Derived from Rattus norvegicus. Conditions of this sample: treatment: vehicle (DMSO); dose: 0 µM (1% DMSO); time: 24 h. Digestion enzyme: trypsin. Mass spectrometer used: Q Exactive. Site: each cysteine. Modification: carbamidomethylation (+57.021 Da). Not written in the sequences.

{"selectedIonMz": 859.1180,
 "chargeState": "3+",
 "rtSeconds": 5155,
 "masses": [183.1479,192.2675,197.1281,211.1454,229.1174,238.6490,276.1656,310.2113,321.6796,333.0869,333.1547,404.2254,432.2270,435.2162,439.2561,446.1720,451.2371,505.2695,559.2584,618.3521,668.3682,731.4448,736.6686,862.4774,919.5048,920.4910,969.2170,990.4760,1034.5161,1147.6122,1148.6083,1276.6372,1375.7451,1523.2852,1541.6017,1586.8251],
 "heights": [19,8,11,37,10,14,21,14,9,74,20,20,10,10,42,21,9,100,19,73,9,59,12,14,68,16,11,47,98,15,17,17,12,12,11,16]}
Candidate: DGCLLFGQVPLVEIDGMLLTQTR [0.99]
PTMs: only the fixed ones
Elemental formula: C113H187N29O35S2
Calculated monoisotopic mass: 2574.3186 Da
Precursor error: +5.3 ppm
Explained intensity: 86%
Backbone bonds with an ion: 15 of 22
Stretches of unproven order: D1-C3, F6-V9, P10-L11, T22-R23
Peaks accounted for: int. PL-CO at 183.15 | int. VP at 197.13 | int. PL at 211.15 | int. VE at 229.12 | y2 at 276.17 | int. VPL at 310.21 | b3 at 333.09 | int. FGQ at 333.15 | y3 at 404.23 | int. FGQV at 432.23 | int. PLVE at 439.26 | b4 at 446.17 | y4 at 505.27 | b5 at 559.26 | y5 at 618.35 | y6 at 731.44 | y7 at 862.48 | y8 at 919.50 | b9 at 990.48 | y9 at 1034.52 | y10 at 1147.61 | y10 M+1 at 1148.61 | y11 at 1276.64 | y12 at 1375.75